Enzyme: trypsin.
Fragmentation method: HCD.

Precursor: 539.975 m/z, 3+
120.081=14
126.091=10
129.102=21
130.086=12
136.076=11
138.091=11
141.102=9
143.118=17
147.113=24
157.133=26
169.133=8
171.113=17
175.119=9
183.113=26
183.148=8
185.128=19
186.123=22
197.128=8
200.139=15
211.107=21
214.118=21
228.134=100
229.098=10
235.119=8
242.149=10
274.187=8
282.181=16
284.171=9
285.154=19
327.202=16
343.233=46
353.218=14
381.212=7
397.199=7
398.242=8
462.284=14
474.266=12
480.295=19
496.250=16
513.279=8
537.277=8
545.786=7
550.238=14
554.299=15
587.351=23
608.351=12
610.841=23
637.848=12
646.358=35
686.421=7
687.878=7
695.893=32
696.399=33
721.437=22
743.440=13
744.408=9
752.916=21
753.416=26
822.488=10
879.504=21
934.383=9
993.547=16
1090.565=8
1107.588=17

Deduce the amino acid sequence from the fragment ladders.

With a charge of 3+, the precursor at m/z 539.975 amounts to 1616.903 Da as a neutral molecule.

y fragments, read from the C-terminus, starting with one water and one proton (19.018):
y1 147.113: +128.095 = K
y3 343.233: +196.120 = a gap consistent with P + V
y4 480.295: +137.062 = H
y5 608.351: +128.056 = Q
y6 721.437: +113.086 = L/I
y7 822.488: +101.051 = T
y8 879.504: +57.016 = G
y9 993.547: +114.043 = N
y10 1107.588: +114.041 = N
Last y -> MH+ (whole peptide): 510.32 = a gap, not read here

From a start of one proton (1.007), the b ions read from the N-terminal end:
b2 228.134: +227.127 = a gap consistent with A + R, or L/I + N, or Q + V
b3 327.202: +99.068 = V
b4 398.242: +71.040 = A

b 398.242 plus y 1107.588 differs from the neutral mass plus two protons by 113.09 = L/I

Together the steps give [gap 227.127]VALNNGTLQH[gap 196.120]K, with each open stretch written as its mass. Any L could be I.

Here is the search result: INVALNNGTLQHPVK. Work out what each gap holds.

Gap 227.127 -> IN (227.127)
Gap 196.120 -> PV (196.121)
The peptide's calculated mass is 1616.900 Da.

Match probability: 99%
Ion assignments: b2 = 228.134; y3 = 343.233; y12 2+ = 646.358; y13 2+ isotope = 696.399; y13 2+ = 695.893; AL-CO internal = 157.133; y14 2+ isotope = 753.416; y1 = 147.113; y11 2+ = 610.841; NV-CO internal = 186.123; y6 = 721.437; y8 = 879.504; b2-NH3 = 211.107; NV internal = 214.118; y1-H2O = 129.102; y14 2+ = 752.916; AL internal = 185.128; y4 = 480.295; NVA internal = 285.154; y10 = 1107.588; VA internal = 171.113; VA-CO internal = 143.118; y9 = 993.547; b3 = 327.202; y10 2+ = 554.299; a2 = 200.139; y4-H2O = 462.284; y5 = 608.351; y1-NH3 = 130.086; y12-NH3 2+ = 637.848; y7 = 822.488; LQ internal = 242.149; y14-NH3 2+ = 744.408; HP internal = 235.119; b4 = 398.242; PV-CO internal = 169.133; y10-NH3 = 1090.565; PV internal = 197.128; y10-NH3 2+ = 545.786; b4-NH3 = 381.212